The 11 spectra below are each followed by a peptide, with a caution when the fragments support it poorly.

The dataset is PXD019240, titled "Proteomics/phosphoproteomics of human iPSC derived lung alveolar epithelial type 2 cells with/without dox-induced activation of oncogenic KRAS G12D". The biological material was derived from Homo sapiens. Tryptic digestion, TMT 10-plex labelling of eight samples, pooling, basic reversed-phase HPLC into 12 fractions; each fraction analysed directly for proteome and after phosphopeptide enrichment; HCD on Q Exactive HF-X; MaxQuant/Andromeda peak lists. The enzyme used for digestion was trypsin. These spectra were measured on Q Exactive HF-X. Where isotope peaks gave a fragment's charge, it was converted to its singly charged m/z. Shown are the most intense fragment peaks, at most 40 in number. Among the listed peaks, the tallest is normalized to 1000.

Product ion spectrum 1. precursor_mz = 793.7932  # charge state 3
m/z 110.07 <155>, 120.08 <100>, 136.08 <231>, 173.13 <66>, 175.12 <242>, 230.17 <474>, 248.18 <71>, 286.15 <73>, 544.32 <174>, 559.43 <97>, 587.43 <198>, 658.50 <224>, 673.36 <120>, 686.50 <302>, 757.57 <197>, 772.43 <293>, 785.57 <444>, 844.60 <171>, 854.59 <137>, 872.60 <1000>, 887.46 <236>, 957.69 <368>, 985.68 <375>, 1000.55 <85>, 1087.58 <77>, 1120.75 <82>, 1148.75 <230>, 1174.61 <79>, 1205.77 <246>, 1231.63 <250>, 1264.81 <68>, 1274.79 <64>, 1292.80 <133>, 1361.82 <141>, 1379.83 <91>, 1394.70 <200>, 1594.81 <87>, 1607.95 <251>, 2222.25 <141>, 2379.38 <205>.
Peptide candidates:
* [+229.1629]-K[+229.1629]VVSIYGSSIDVELQQR 99%
Assigned peaks:
- y1, 175.12
- y4, 544.32
- y5, 673.36
- y6, 772.43
- y7, 887.46
- y8, 1000.55
- y9, 1087.58
- y10, 1174.61
- y11, 1231.63
- y12, 1394.70
- y14, 1594.81
- b1, 587.43
- b2, 686.50
- b3, 785.57
- b4, 872.60
- b5, 985.68
- b6, 1148.75
- b7, 1205.77
- b8, 1292.80
- b9, 1379.83
- b11, 1607.95
- y2-NH3, 286.15
- b4-H2O, 854.59
- b8-H2O, 1274.79
- b9-H2O, 1361.82
- a1, 559.43
- a2, 658.50
- a3, 757.57
- a4, 844.60
- a5, 957.69
- a6, 1120.75
- a8, 1264.81
- precursor, 2379.38
- Y immonium, 136.08
- intact tag, 230.17

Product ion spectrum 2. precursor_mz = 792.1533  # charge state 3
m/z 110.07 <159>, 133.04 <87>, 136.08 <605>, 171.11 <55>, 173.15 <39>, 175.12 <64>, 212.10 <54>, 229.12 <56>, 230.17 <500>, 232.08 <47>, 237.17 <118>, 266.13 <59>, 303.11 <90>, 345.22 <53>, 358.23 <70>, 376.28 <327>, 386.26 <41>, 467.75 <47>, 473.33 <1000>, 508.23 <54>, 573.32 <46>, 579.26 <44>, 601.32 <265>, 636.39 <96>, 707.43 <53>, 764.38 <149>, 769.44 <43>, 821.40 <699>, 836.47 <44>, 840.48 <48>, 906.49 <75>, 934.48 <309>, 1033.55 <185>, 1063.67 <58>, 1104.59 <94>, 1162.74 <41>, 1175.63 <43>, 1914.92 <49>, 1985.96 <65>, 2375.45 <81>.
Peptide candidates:
* [+229.1629]-QVAASTAQLLVAC[+57.0215]K[+229.1629]VK[+229.1629] 90%
Assigned peaks:
- y1, 376.28
- y5, 1063.67
- y6, 1162.74
- b1, 358.23
- b6-H2O, 769.44
- b7-H2O, 840.48
- C(cam) immonium, 133.04
- intact tag, 230.17

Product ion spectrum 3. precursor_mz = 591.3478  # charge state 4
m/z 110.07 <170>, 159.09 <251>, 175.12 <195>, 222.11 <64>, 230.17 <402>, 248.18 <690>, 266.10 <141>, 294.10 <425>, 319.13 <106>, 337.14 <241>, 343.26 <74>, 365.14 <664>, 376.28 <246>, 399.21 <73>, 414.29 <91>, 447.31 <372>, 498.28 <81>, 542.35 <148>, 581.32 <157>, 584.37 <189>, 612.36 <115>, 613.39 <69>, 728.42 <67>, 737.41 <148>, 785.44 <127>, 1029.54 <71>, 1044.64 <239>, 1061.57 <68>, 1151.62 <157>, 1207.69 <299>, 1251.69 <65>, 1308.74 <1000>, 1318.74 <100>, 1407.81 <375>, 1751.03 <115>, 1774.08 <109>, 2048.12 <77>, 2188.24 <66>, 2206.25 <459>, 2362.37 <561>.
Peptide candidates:
* [+229.1629]-GPLDFSK[+229.1629]DTSGK[+229.1629]PVAR 60%
Assigned peaks:
- y1, 175.12
- y8, 1044.64
- y12, 1751.03
- b4, 612.36
- b8, 1318.74
- precursor, 2362.37
- intact tag, 230.17

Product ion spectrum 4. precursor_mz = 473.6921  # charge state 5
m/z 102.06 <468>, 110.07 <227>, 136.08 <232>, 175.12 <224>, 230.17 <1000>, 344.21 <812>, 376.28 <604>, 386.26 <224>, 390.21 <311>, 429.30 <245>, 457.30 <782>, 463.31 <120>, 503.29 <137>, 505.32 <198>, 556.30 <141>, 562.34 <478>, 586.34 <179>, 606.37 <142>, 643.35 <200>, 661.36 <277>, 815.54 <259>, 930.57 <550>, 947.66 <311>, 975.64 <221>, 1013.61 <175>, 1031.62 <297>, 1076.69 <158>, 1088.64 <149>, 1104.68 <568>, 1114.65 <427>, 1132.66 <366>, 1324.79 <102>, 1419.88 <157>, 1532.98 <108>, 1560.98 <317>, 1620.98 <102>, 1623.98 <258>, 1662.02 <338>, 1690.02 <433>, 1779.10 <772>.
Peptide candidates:
* [+229.1629]-NLEPK[+229.1629]YK[+229.1629]ELGEK[+229.1629] 99%
Assigned peaks:
- y1, 376.28
- y2, 505.32
- y3, 562.34
- y7, 1324.79
- y9, 1779.10
- b1, 344.21
- b2, 457.30
- b3, 586.34
- b7, 1560.98
- b8, 1690.02
- b10++, 930.57
- a2, 429.30
- a7, 1532.98
- a8, 1662.02
- int(PK[+229.1629]YK[+229.1629]), 975.64
- int(PK[+229.1629]YK[+229.1629]E), 1104.68
- E immonium, 102.06
- Y immonium, 136.08
- intact tag, 230.17

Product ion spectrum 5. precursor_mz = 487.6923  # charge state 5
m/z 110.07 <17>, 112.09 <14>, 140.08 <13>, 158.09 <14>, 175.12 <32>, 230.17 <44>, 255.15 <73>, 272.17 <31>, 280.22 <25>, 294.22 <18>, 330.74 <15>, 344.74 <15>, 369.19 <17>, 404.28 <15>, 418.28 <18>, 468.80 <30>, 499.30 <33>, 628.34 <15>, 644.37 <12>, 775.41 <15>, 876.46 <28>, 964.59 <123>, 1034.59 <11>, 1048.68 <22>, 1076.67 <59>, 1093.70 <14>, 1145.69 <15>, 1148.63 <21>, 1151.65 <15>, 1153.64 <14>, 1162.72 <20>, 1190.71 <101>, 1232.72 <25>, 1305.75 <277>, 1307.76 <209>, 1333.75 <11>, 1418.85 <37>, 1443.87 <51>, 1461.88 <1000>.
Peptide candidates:
* [+229.1629]-ILEVHVDK[+229.1629]GMK[+229.1629]HGQR 60%
Assigned peaks:
- y1, 175.12
- y1-NH3, 158.09
- H immonium, 110.07
- R-NH3 immonium, 112.09
- intact tag, 230.17

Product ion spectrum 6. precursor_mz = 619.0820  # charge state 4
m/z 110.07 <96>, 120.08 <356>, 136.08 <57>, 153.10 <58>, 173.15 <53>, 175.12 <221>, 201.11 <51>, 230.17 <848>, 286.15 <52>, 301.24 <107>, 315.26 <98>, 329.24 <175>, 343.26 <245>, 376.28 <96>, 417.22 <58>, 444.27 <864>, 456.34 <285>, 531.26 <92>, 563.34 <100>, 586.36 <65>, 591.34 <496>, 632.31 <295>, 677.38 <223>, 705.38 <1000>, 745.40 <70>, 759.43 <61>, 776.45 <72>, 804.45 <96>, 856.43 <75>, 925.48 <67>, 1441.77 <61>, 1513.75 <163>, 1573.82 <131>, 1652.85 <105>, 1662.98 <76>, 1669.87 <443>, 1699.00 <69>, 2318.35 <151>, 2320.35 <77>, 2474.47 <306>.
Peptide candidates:
* [+229.1629]-IEEDVVVTDSGIELLTC[+57.0215]VPR 90%
Assigned peaks:
- y1, 175.12
- y4, 531.26
- y5, 632.31
- y6, 745.40
- b1, 343.26
- a1, 315.26

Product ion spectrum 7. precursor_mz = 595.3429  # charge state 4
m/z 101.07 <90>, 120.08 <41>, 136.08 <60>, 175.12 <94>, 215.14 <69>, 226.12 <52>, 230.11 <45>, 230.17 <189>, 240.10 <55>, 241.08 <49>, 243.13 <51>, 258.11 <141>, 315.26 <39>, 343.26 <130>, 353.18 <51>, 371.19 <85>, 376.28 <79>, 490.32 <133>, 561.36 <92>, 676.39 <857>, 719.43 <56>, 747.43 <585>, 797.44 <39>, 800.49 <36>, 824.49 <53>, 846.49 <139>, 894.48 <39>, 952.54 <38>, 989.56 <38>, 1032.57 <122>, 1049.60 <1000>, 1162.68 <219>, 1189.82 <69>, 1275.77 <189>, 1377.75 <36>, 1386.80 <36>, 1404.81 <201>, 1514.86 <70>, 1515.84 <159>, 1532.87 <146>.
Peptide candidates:
* [+229.1629]-LFADAVQELLPQYK[+229.1629]ER 99%
Assigned peaks:
- y1, 175.12
- y4, 824.49
- y5, 952.54
- y6, 1049.60
- y7, 1162.68
- y8, 1275.77
- y9, 1404.81
- y10, 1532.87
- b1, 343.26
- b2, 490.32
- b3, 561.36
- b4, 676.39
- b5, 747.43
- b6, 846.49
- y6-NH3, 1032.57
- y9-H2O, 1386.80
- y10-H2O, 1514.86
- y10-NH3, 1515.84
- a1, 315.26
- a5, 719.43
- int(EL-CO), 215.14
- int(PQ), 226.12
- int(QE-CO), 230.11
- int(QE-H2O), 240.10
- int(EL), 243.13
- int(QE), 258.11
- int(QEL-H2O), 353.18
- int(QEL), 371.19
- Q immonium, 101.07
- F immonium, 120.08
- Y immonium, 136.08
- intact tag, 230.17

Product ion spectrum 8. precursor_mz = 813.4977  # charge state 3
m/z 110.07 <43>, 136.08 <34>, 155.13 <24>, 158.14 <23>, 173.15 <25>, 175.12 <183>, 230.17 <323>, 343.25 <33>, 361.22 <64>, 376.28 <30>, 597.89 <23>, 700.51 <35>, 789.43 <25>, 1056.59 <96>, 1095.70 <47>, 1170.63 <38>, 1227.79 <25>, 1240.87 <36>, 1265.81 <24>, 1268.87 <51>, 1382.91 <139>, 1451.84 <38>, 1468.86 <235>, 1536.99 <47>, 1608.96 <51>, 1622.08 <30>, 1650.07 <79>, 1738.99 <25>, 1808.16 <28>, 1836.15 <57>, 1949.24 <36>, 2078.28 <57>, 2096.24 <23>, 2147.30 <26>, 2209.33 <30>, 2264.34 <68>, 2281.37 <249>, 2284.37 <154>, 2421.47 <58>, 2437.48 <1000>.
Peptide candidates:
* [+229.1629]-LK[+229.1629]NPK[+229.1629]NPGLWLESVR 99%
Assigned peaks:
- y1, 175.12
- y3, 361.22
- y6, 789.43
- y9, 1056.59
- y10, 1170.63
- y13, 1738.99
- y14, 2096.24
- b1, 343.25
- b2, 700.51
- b5, 1268.87
- b6, 1382.91
- b8, 1536.99
- b9, 1650.07
- b10, 1836.15
- b11, 1949.24
- b12, 2078.28
- b13-H2O, 2147.30
- a5, 1240.87
- a9, 1622.08
- a10, 1808.16
- intact tag, 230.17

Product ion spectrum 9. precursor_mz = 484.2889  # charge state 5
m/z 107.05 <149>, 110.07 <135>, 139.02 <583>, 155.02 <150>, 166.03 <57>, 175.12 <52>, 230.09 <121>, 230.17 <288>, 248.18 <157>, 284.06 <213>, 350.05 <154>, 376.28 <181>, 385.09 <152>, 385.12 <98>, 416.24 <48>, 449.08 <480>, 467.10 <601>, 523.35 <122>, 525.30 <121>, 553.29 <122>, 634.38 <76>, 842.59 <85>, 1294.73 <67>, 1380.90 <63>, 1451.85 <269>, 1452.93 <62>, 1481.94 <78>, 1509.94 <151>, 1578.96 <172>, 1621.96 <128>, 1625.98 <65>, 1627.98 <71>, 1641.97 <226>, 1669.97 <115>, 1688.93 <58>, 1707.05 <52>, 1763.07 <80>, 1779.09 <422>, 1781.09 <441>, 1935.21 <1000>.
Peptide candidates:
* [+229.1629]-EGHIK[+229.1629]K[+229.1629]EC[+57.0215]PQFK[+229.1629] 90%
Assigned peaks:
- y1, 376.28
- y2, 523.35
- b2, 416.24
- b3, 553.29
- b6, 1380.90
- b7, 1509.94
- b8, 1669.97
- y3-NH3, 634.38
- a3, 525.30
- a7, 1481.94
- a8, 1641.97
- H immonium, 110.07
- intact tag, 230.17

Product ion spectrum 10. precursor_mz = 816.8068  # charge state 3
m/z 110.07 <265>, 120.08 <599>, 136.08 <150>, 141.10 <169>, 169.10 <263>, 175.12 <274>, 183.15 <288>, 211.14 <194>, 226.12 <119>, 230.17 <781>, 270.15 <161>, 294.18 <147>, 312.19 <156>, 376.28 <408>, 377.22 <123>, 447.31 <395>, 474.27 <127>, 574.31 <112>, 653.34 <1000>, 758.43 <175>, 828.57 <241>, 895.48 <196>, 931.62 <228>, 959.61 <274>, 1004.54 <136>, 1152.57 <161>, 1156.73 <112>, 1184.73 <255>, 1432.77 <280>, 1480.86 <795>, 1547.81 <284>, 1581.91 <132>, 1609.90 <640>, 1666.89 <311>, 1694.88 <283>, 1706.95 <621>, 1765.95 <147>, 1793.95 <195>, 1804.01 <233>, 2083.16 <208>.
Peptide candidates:
* [+229.1629]-AK[+229.1629]LGMPQFLSTEAQSLLR 90%
Assigned peaks:
- y1, 175.12
- y9, 1004.54
- b4, 828.57
- b5, 959.61
- b7, 1184.73
- a5, 931.62
- a7, 1156.73
- F immonium, 120.08
- intact tag, 230.17

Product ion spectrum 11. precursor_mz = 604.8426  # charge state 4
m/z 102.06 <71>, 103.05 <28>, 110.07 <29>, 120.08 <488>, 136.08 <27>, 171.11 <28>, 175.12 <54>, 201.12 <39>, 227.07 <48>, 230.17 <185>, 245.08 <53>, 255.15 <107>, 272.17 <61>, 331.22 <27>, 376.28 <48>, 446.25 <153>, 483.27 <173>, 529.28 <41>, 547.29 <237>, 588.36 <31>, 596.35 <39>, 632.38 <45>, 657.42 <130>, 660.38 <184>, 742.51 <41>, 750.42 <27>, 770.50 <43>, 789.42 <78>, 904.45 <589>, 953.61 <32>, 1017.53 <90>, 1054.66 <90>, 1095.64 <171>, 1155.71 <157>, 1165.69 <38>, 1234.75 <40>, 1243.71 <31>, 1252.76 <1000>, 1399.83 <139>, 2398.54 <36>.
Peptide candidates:
* [+229.1629]-TDTLEDLFPTTK[+229.1629]IPNPR 99%
Assigned peaks:
- y1, 175.12
- y2, 272.17
- y4, 483.27
- y5, 596.35
- y6, 953.61
- y7, 1054.66
- y8, 1155.71
- y9, 1252.76
- y10, 1399.83
- b1, 331.22
- b2, 446.25
- b3, 547.29
- b4, 660.38
- b5, 789.42
- b6, 904.45
- b7, 1017.53
- y2-NH3, 255.15
- y9-H2O, 1234.75
- b3-H2O, 529.28
- a4, 632.38
- int(ED-H2O), 227.07
- int(ED), 245.08
- int(PTTK[+229.1629]), 657.42
- int(PTTK[+229.1629]I), 770.50
- E immonium, 102.06
- F immonium, 120.08
- intact tag, 230.17